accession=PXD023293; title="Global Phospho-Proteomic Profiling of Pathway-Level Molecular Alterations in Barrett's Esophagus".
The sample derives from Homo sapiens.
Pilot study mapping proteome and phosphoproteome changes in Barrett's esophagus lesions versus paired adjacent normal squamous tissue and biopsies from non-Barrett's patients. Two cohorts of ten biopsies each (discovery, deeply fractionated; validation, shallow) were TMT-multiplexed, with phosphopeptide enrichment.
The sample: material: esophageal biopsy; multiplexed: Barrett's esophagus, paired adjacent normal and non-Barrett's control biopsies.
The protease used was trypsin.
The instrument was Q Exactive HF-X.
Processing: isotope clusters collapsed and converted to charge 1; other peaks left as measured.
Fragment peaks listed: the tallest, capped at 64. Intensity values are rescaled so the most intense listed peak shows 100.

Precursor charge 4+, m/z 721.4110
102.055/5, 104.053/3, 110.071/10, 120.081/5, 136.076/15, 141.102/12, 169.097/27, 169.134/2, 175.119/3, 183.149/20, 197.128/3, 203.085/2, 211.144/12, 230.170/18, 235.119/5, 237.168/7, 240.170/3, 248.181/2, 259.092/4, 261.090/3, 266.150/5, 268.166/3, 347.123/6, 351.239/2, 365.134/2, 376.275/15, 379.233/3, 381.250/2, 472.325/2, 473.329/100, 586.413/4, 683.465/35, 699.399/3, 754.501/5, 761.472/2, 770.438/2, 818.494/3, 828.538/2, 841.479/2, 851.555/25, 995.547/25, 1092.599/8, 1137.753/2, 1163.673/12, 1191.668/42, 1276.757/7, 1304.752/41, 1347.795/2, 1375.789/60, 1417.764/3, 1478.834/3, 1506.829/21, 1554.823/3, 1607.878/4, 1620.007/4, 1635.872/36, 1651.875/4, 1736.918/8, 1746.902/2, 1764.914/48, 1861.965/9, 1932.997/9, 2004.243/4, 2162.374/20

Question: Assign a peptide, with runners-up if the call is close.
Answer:
#1 [TMT6plex]-RSPEAPQPVIAMEEPAVPAPLPK[TMT6plex] (99%)

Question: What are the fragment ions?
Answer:
y2+ 473.329
b11+ 1375.789
b14+ 1764.914
b9+ 1191.668
b10+ 1304.752
b13+ 1635.872
y4+ 683.465
AP internal 169.097
b7+ 995.547
y6+ 851.555
b12+ 1506.829
PL-CO internal 183.149
cleaved tag 230.170
y1+ 376.275
AP-CO internal 141.102
PL internal 211.144
a9+ 1163.673
b15+ 1861.965
b16+ 1932.997
b8+ 1092.599
a14+ 1736.918
a10+ 1276.757
y2++ 237.168
PAP internal 266.150
imm E 102.055
y5+ 754.501
y3+ 586.413
EE internal 259.092
a13+ 1607.878
b4+ 699.399
ME internal 261.090
PV internal 197.128
PAV internal 268.166
a12+ 1478.834
PAPL internal 379.233
imm M 104.053
PV-CO internal 169.134
a11+ 1347.795
PVIA internal 381.250
b5+ 770.438
AM internal 203.085
b14-H2O+ 1746.902

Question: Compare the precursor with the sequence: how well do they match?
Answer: With a calculated m/z of 721.4108, the error comes to +0.3 ppm.

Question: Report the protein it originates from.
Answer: Hematopoietic lineage cell-specific protein (HCLS1, P14317), residues 274 to 296.

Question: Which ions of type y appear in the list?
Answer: y1, y2, y3, y4, y5 and y6.